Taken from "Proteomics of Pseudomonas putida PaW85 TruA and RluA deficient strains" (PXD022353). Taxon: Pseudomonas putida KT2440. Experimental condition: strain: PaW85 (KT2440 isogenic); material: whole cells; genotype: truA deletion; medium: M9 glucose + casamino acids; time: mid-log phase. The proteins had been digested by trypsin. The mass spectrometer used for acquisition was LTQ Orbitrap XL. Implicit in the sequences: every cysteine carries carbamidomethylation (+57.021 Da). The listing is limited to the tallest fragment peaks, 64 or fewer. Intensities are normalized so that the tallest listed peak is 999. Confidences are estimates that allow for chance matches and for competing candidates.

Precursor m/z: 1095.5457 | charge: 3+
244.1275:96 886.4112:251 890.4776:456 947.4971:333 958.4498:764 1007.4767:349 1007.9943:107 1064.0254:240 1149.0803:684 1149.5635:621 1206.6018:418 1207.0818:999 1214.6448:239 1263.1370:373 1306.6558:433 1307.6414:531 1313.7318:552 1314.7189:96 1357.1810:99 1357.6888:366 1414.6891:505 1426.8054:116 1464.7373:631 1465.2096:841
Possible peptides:
1. GVSLTNTSIDGLLLEGGQVSFTHPYNQSGHR: 0.90
Mods: none; Theoretical neutral mass: 3283.6222 Da; Matched intensity: 43%; Bonds covered: 11 of 30; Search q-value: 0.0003; Taxon: Pseudomonas putida; Order taken from the database: G1-S3, T5-N6, G11-L12, L14-E15, G16-H23, P24-R31
Peak assignments:
958.45	y8
886.41	y16^2+
1007.48	y18^2+
1064.03	y19^2+
1149.08	y21^2+
1206.60	y22^2+
1263.14	y23^2+
1306.66	y24^2+
1357.18	y25^2+
1464.74	y27^2+
244.13	b3